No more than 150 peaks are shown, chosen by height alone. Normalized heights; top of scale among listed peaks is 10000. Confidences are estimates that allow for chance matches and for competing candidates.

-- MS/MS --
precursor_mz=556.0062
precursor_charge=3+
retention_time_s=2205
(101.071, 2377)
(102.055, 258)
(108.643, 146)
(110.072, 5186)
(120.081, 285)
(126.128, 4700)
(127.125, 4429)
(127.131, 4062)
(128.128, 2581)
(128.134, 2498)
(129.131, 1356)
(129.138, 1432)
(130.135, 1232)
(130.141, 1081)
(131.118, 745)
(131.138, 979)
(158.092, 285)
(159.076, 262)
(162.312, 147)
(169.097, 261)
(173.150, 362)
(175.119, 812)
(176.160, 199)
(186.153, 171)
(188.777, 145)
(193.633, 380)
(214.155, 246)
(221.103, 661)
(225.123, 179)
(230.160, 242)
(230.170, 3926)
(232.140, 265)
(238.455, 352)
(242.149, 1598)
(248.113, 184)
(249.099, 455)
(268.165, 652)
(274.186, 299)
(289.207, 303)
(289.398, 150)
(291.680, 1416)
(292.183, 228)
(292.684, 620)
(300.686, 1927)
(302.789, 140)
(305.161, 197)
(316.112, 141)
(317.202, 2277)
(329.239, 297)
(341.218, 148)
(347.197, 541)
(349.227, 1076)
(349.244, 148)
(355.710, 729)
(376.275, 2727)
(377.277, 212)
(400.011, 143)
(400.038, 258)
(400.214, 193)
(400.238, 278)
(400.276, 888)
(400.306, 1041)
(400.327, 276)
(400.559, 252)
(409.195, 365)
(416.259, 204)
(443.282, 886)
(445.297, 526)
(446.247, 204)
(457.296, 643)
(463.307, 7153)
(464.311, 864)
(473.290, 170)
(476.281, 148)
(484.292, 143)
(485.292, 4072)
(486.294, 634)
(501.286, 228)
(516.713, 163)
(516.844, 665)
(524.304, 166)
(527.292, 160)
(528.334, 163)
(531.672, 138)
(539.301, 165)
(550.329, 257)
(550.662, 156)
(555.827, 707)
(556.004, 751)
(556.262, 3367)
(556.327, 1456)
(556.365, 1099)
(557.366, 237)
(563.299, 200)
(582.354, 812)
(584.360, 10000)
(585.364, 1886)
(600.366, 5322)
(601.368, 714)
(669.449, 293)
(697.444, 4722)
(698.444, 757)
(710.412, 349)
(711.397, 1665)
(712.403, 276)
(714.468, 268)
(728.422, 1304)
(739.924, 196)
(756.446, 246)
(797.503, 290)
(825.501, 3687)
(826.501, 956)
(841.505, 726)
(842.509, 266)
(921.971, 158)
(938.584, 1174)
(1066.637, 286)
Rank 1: (+229.16)-SPAVLQLQHSK(+229.16)
How sure: 0.99
Modifications: a TMT 6/10/11-plex tag on the N-terminus and a TMT 6/10/11-plex tag on K11
Formula: C69[13C]8H130N18[15N]2O20
Mass error: -0.7 ppm
Explained intensity: 81%
Bond coverage: 9 of 10
Protein: Phosphatidylinositol 3,4,5-trisphosphate 5-phosphatase 1 (Inpp5d, P97573)
Location: 1151-1161
Neutral mass: 1664.997 Da
Residues the ladder does not order: P2-A3
Explained peaks: 376.275 y1, 463.307 y2, 600.366 y3, 300.686 y3(2+), 728.422 y4, 841.505 y5, 317.202 b1, 485.292 b3, 584.360 b4, 697.444 b5, 825.501 b6, 938.584 b7, 1066.637 b8, 445.297 y2-H2O, 582.354 y3-H2O, 291.680 y3-H2O(2+), 710.412 y4-H2O, 711.397 y4-NH3, 355.710 y4-H2O(2+), 476.281 y6-H2O(2+), 289.207 a1, 457.296 a3, 556.365 a4, 669.449 a5, 797.503 a6, 550.329 p-NH3(3+), 556.004 p(3+), 169.097 internal PA, 214.155 internal LQ-CO, 242.149 internal LQ, 268.165 internal PAV, 341.218 internal VLQ, 101.071 imm Q, 110.072 imm H, 230.170 intact tag, 126.128 reporter ion, 127.125 reporter ion, 127.131 reporter ion, 128.128 reporter ion, 128.134 reporter ion, 129.131 reporter ion, 129.138 reporter ion, 130.135 reporter ion, 130.141 reporter ion, 131.138 reporter ion, 292.183 y3-H2O(2+) M+1, 377.277 y1 M+1, 464.311 y2 M+1, 486.294 b3 M+1, 550.662 p-NH3(3+) M+1, 557.366 a4 M+1, 585.364 b4 M+1, 601.368 y3 M+1, 698.444 b5 M+1, 712.403 y4-NH3 M+1, 826.501 b6 M+1, 842.509 y5 M+1

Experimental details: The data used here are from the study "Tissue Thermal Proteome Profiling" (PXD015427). The sample originates from Rattus norvegicus. The proteins underwent trypsin digestion. These are HCD spectra acquired on Q Exactive.